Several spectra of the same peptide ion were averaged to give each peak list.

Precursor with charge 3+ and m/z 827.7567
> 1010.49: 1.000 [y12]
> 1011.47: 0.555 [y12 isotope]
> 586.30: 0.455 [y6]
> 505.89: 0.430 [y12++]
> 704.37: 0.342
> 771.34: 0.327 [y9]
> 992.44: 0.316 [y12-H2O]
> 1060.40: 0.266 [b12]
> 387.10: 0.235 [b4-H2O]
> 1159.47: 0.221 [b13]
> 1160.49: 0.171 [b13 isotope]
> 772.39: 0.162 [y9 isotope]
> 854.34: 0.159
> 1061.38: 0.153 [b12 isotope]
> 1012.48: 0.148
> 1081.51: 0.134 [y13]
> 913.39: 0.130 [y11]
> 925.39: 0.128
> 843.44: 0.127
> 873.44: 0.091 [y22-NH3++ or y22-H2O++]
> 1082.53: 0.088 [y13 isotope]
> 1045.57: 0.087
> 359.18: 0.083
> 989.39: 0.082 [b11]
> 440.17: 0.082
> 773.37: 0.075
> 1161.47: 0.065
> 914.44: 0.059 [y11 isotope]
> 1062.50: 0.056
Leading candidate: FASVPC(cam)GGGGVAVVAAAPAAGGAPAAEAK, 90%
Monoisotopic mass: 2480.2482 Da
Intensity explained: 78%
Bonds covered: 8 of 28
Residues whose order the peaks leave open: F1-V11, V14-A16, G21-A23, P24-K29

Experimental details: The sample comes from Zea mays. Fragmentation: HCD. Fragments were measured at unit resolution, so match them within 0.5 m/z.